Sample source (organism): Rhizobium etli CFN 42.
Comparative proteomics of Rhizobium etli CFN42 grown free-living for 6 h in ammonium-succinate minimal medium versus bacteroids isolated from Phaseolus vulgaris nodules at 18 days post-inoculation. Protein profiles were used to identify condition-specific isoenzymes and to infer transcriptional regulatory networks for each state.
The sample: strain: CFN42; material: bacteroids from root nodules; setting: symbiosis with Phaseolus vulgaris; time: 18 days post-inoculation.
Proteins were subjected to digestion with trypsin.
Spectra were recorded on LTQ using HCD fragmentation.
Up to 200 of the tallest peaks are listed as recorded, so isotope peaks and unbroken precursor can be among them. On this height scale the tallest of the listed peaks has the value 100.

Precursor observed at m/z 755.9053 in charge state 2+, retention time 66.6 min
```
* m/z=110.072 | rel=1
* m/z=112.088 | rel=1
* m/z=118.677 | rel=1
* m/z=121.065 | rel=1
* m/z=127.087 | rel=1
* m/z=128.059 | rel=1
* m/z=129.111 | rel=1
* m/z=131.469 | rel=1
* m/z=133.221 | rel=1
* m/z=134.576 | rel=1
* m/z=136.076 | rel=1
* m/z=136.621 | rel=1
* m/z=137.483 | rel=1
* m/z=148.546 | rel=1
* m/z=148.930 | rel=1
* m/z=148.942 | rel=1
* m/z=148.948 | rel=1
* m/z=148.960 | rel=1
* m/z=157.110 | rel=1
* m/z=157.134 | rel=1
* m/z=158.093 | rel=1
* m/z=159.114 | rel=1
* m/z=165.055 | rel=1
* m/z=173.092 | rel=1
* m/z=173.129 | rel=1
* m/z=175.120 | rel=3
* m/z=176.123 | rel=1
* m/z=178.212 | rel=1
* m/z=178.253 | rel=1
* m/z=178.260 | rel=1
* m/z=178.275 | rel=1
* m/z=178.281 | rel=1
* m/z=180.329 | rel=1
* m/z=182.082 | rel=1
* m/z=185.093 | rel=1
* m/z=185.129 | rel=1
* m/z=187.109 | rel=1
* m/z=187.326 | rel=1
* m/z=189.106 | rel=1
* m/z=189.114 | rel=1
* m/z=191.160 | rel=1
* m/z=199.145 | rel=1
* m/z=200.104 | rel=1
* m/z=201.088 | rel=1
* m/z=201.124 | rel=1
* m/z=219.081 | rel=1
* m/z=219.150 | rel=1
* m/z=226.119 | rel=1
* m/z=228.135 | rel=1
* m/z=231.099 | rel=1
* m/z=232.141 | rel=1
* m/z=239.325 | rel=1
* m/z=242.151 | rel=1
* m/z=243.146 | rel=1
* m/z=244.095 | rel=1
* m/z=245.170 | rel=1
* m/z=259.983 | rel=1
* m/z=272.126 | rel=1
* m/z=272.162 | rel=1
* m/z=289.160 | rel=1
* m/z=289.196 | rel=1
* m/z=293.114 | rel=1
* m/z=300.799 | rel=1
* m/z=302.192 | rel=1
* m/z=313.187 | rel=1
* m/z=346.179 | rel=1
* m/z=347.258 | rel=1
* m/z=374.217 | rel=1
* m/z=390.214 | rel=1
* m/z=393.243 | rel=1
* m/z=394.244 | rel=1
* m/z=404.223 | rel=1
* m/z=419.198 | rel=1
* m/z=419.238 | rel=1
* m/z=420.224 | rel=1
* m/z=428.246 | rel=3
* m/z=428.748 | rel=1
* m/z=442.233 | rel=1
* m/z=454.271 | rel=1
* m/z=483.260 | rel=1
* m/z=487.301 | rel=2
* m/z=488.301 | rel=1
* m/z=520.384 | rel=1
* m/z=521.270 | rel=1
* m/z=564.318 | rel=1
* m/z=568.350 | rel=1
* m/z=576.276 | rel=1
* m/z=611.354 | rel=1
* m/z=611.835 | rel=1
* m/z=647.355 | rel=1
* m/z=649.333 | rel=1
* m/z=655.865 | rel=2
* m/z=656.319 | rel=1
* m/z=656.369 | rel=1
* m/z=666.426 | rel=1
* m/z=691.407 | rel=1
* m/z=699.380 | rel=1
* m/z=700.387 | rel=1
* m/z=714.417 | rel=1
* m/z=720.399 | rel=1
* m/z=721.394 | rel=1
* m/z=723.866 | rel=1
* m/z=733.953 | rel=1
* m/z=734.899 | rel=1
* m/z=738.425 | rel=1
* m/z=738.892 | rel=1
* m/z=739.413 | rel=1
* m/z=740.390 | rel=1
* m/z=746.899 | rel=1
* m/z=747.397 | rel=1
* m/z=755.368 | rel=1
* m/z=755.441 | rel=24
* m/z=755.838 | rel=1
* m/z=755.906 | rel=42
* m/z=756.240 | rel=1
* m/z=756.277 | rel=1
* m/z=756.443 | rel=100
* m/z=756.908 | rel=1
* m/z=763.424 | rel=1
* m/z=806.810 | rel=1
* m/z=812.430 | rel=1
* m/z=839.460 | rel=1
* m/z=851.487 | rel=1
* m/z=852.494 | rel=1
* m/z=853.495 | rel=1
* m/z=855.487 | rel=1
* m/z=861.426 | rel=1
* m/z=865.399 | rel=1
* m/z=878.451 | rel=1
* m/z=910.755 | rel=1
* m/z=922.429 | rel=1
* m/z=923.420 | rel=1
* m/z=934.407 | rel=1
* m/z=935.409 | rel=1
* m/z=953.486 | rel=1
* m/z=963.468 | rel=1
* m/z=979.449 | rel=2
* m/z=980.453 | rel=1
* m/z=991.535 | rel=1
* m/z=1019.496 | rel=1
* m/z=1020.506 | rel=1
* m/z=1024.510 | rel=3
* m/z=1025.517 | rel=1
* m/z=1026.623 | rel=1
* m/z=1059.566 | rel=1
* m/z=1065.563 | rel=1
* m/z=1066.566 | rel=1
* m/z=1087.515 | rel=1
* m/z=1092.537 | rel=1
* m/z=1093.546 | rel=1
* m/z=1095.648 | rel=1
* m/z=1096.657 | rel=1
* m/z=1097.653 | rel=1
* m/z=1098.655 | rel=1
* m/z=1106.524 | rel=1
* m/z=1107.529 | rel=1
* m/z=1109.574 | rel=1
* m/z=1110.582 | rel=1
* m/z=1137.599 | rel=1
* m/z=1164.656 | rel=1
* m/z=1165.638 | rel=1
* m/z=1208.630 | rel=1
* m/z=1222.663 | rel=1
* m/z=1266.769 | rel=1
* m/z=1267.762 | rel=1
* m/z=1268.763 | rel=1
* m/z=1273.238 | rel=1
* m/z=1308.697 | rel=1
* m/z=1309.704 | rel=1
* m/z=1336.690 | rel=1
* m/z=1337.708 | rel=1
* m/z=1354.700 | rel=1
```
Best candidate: AEAIGVN[+0.9840]RPDIAQR 0.99
Chemical formula: C63H107N21O22
Mass error: +4.0 ppm
Cleavages seen: 9 of 13
Protein: Probable quinone oxidoreductase protein (RHE_CH01141, Q2KB38)
Species: Rhizobium etli
Assignments: 112.088 is imm. R-17, 157.110 is y1-18, 157.134 is internal AI-28, 158.093 is y1-17, 173.092 is a2, 175.120 is y1, 176.123 is y1 isotope, 185.129 is internal AI, 200.104 is internal AQ, 201.088 is b2, 242.151 is internal AIG, 272.126 is b3, 313.187 is internal IAQ, 374.217 is y3, 419.238 is y7-18^2+, 428.246 is y7^2+, 428.748 is y7^2+ isotope, 442.233 is b5, 487.301 is y4, 488.301 is y4 isotope, 611.835 is y11-17^2+, 647.355 is y12-17^2+, 655.865 is y12^2+, 656.369 is y12^2+ isotope, 699.380 is y6, 700.387 is y6 isotope, 746.899 is prec-18^2+, 747.397 is prec-17^2+, 755.906 is prec^2+, 812.430 is b8, 855.487 is y7, 953.486 is y8-17, 1024.510 is b10, 1025.517 is b10 isotope, 1109.574 is y10-17, 1110.582 is y10-17 isotope, 1137.599 is b11, 1208.630 is b12, 1222.663 is y11-17, 1308.697 is a13, 1309.704 is a13 isotope, 1336.690 is b13